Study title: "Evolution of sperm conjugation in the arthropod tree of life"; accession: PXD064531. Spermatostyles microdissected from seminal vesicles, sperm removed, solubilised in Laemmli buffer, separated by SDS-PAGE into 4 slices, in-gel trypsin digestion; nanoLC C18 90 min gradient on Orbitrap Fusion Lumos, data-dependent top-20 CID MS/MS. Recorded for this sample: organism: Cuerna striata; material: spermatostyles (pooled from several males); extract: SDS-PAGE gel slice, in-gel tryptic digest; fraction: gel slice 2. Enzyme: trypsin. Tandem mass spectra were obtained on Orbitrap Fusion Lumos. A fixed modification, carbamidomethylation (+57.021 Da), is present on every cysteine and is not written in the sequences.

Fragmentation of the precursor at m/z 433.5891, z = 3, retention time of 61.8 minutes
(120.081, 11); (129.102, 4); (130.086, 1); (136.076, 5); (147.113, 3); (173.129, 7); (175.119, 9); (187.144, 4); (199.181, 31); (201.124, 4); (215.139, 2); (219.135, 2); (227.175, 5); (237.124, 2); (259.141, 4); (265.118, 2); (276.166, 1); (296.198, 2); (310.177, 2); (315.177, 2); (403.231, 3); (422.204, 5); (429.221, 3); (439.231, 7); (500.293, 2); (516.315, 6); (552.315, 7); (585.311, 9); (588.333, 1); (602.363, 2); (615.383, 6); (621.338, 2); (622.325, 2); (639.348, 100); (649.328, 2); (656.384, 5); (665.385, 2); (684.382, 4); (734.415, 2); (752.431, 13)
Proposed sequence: RAGSGVGVVLLDR
Reliability: probable
Precursor mass error: -0.9 ppm | Matched intensity: 15% | Backbone bonds with an ion: 6 of 12 | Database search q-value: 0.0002 | Source protein: Ferritin (g.12091, A0A1B6F4S7) | Neutral mass: 1297.745 Da
Identified fragments:
175.119: y1
403.231: y3
429.221: b5
516.315: y4
585.311: b7
615.383: y5
656.384: a8
684.382: b8